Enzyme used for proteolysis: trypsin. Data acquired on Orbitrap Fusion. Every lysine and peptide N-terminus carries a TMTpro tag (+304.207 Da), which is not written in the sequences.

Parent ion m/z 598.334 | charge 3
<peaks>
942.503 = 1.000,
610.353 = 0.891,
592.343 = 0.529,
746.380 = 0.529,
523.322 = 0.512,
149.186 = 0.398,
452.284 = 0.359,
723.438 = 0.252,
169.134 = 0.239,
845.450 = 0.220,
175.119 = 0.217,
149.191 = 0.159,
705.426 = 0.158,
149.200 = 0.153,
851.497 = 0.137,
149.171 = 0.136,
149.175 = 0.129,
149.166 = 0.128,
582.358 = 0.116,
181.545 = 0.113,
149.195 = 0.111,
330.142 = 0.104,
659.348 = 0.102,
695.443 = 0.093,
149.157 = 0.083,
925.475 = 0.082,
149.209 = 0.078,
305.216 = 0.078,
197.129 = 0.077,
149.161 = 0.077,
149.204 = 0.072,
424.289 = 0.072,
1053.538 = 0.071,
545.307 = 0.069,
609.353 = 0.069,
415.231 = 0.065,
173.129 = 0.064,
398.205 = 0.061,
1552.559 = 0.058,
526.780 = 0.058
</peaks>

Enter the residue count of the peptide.
It contains 13 residues.

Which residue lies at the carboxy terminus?
That is arginine (R).

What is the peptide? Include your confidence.
FASLQPVSNQIER
Probability correct: 99%

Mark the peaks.
942.503,y8
610.353,b3
592.343,b3-18
746.380,y6
523.322,b2
452.284,b1
723.438,b4
169.134,internal-PV-28
845.450,y7
175.119,y1
705.426,b4-18
851.497,b5
582.358,a3
330.142,internal-SNQ
659.348,y5
695.443,a4
925.475,y8-17
305.216,tag ion
197.129,internal-PV
424.289,a1
1053.538,y9-17
545.307,y4
398.205,internal-PVSN
526.780,y9-18^2+

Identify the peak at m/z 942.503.
Identity of m/z 942.503: y8 - the last 8 residues (PVSNQIER), charge 1+.

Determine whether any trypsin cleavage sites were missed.
There are none.

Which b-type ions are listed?
b1, b2, b3, b4 and b5.

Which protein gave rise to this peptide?
Ubiquitin carboxyl-terminal hydrolase CYLD (Cyld, Q80TQ2), residues 541 to 553.